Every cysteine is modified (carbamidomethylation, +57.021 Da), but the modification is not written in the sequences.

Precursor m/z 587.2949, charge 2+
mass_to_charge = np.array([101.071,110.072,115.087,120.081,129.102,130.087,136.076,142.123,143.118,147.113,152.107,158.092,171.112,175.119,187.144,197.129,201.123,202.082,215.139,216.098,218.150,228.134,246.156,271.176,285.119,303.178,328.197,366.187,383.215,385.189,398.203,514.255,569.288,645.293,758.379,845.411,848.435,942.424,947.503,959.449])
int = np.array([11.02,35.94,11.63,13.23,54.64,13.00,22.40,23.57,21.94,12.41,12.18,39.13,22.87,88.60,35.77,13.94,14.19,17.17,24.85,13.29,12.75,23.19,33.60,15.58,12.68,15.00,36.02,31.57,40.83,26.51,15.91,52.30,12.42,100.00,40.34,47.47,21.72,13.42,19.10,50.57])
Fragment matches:
y2 246.156
y3 383.215
y4 514.255
y5 645.293
y6 758.379
y7 845.411
y8 959.449
b2 215.139
y3-17 366.187
y8-17 942.424
b2-18 197.129
b4-18 398.203
a2 187.144
internal SL 201.123
internal NS 202.082
internal TN 216.098
imm H 110.072
Candidate peptides:
#1 LTNSLMMHGR[Methyl] (confidence 65%)
Neutral mass: 1172.575 Da

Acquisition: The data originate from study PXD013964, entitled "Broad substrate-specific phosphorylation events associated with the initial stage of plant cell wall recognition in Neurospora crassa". Source species: Neurospora crassa. Sample details: strain: FGSC 2489; genotype: wild type; medium: Vogel's salts, pre-grown on 2% sucrose; treatment: glucomannodextrins; dose: 2 mM; time: 2 minute. Peptides were generated by digestion with trypsin. Spectra from Q Exactive.